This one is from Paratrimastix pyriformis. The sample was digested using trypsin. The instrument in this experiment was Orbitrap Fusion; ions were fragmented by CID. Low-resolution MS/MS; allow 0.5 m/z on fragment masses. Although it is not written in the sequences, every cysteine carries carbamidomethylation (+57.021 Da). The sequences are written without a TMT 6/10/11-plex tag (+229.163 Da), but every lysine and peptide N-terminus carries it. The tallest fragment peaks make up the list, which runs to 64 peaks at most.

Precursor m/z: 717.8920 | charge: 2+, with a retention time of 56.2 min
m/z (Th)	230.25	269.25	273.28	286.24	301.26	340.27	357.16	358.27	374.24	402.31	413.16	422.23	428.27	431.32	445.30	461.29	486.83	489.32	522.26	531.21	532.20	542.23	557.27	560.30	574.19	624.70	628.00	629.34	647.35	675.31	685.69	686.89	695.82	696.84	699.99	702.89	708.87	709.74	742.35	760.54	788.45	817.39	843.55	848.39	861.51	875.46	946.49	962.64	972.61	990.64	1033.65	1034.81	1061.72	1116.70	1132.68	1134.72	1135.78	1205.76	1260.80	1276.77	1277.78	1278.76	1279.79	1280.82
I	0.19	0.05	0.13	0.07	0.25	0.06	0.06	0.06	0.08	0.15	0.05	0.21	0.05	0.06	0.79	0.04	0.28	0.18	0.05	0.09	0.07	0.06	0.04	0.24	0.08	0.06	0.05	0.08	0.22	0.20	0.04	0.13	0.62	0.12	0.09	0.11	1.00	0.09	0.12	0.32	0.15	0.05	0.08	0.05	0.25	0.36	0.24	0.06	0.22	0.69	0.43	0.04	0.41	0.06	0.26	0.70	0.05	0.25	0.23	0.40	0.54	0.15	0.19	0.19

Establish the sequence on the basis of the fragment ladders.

With a charge of 2+, the precursor at m/z 717.8920 amounts to 1433.769 Da as a neutral molecule.

From a start of water plus a proton (19.018), the y ions read from the C-terminal end:
y? 445.30: +426.28 = a stretch of undetermined residues
y? 574.19: +128.89 = E
y? 675.31: +101.12 = T
y? 788.45: +113.14 = L/I
y? 875.46: +87.01 = S
y? 946.49: +71.03 = A
y? 1033.65: +87.16 = S
y? 1134.72: +101.07 = T
Beyond the last y ion, up to the whole peptide (MH+): 300.06 = A with the terminal +229.16

In the b series, reading runs from the N-terminus and begins at a proton (1.007):
b1 301.26: +300.25 = A with the terminal +229.16
b2 402.31: +101.05 = T
b3 489.32: +87.01 = S
b4 560.30: +70.98 = A
b5 647.35: +87.05 = S
b6 760.54: +113.19 = L/I
b7 861.51: +100.97 = T
b8 990.64: +129.13 = E
b9 1061.72: +71.08 = A
b10 1132.68: +70.96 = A
b11 1260.80: +128.12 = Q
From the final b ion to the full peptide (MH+, water subtracted): 155.97 = R

The peptide matched here is ATSASLTEAAQR; its mass is calculated as 1433.768 Da. Telling L from I takes more than these masses.

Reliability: confident, 99%
Assigned peaks: 273.28 -> a1 | 286.24 -> y2-NH3 | 301.26 -> b1 | 357.16 -> y3-NH3 | 402.31 -> b2 | 428.27 -> y4-NH3 | 445.30 -> y4 | 461.29 -> a3 | 489.32 -> b3 | 542.23 -> b4-H2O | 557.27 -> y5-NH3 | 560.30 -> b4 | 574.19 -> y5 | 629.34 -> b5-H2O | 647.35 -> b5 | 675.31 -> y6 | 708.87 -> p-H2O++ | 742.35 -> b6-H2O | 760.54 -> b6 | 788.45 -> y7 | 843.55 -> b7-H2O | 861.51 -> b7 | 875.46 -> y8 | 946.49 -> y9 | 962.64 -> a8 | 972.61 -> b8-H2O | 990.64 -> b8 | 1033.65 -> y10 | 1034.81 -> y10 M+1 | 1061.72 -> b9 | 1116.70 -> y11-H2O | 1132.68 -> b10 | 1134.72 -> y11 | 1135.78 -> y11 M+1 | 1260.80 -> b11